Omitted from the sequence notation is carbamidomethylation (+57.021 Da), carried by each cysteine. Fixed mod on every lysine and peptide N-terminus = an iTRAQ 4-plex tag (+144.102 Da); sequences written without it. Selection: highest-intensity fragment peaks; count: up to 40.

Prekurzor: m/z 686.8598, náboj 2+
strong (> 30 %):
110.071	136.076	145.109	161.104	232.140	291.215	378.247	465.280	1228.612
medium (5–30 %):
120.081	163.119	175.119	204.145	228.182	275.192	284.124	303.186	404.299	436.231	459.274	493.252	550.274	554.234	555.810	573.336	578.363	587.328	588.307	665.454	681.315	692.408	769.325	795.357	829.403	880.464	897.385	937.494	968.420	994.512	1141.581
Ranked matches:
1. SFGGGMNLSSK | 99%
Formula: C53[13C]6H97N15[15N]2O18S
Calculated monoisotopic mass: 1371.7060 Da
Precursor error: -0.7 ppm
Explained intensity: 55%
Backbone bonds with an ion: 10 of 10
Taxon: Mus musculus
Order not fixed by the main ion series: none
Labelled peaks: 291.215 y1; 378.247 y2; 145.109 cleaved tag; 465.280 y3; 232.140 b1; 994.512 y9; 550.274 b5; 795.357 b7; 578.363 y4; 204.145 a1; 692.408 y5; 1141.581 y10; 120.081 immonium F; 880.464 y7; 937.494 y8; 493.252 b4; 436.231 b3; 681.315 b6

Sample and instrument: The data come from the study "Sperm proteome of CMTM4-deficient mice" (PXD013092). Species: Mus musculus. Sample conditions: material: sperm; itraq mix: Cmtm4 knockout and wild type. The proteins were cleaved with trypsin. Acquisition instrument: Q Exactive.